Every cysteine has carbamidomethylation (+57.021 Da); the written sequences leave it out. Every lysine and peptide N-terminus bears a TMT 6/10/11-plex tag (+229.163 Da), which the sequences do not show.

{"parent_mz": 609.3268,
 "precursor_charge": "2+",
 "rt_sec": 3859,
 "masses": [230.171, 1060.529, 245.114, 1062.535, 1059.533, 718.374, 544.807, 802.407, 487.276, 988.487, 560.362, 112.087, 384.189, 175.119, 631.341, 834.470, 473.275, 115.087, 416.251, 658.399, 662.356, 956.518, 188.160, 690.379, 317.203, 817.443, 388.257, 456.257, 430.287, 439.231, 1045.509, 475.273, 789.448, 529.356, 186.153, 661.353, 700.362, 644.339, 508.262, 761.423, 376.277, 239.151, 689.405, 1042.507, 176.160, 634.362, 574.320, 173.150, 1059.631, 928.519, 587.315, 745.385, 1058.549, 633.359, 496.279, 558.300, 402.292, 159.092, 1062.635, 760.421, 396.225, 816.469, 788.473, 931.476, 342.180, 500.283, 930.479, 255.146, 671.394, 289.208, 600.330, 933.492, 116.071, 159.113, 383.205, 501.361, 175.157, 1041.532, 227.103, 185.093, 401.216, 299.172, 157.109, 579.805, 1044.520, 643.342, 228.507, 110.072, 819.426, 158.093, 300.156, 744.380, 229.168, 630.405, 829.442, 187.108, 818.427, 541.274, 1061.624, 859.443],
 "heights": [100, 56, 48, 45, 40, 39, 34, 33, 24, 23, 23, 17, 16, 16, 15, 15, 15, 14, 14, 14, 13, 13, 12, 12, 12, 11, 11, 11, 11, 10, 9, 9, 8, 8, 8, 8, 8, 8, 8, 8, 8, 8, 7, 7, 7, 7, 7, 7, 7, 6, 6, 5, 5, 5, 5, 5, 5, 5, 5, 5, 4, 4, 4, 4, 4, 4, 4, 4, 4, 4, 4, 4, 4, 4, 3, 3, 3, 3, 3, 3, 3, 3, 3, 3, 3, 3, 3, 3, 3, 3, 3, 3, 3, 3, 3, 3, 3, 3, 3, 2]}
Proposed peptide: WGTGSVRPE [0.99]
Theoretical neutral mass: 1216.6403 Da
Error: -1.0 ppm
Explained intensity: 41%
Bonds covered: 7 of 8
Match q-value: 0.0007
From protein: 3-isopropylmalate dehydrogenase (LEU2, P04173)
Organism: Saccharomyces cerevisiae
Stretches of unproven order: P8-E9
Identified fragments:
mz,ion
245.114,y2
401.216,y3
500.283,y4
587.315,y5
644.339,y6
745.385,y7
802.407,y8
416.251,b1
473.275,b2
574.320,b3
631.341,b4
718.374,b5
817.443,b6
487.276,b7++
227.103,y2-H2O
383.205,y3-H2O
384.189,y3-NH3
700.362,b5-H2O
956.518,b7-NH3
388.257,a1
690.379,a5
789.448,a6
112.087,immonium R-NH3
159.092,immonium W
230.171,whole tag

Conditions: Organism: Saccharomyces cerevisiae. The study asks which nuclear proteins change in abundance in the earliest stages of replicative aging in budding yeast. Nuclei from young daughter cells (about 0-2 generations) and moderately aged mother cells (about 6-7 generations) from mini-chemostat aging devices were compared by TMT proteomics, with 5 biological replicates per group multiplexed together. Experimental condition: strain: BY4743 (diploid); material: isolated nuclei. The digest was prepared with trypsin. Mass spectrometer used: Q Exactive.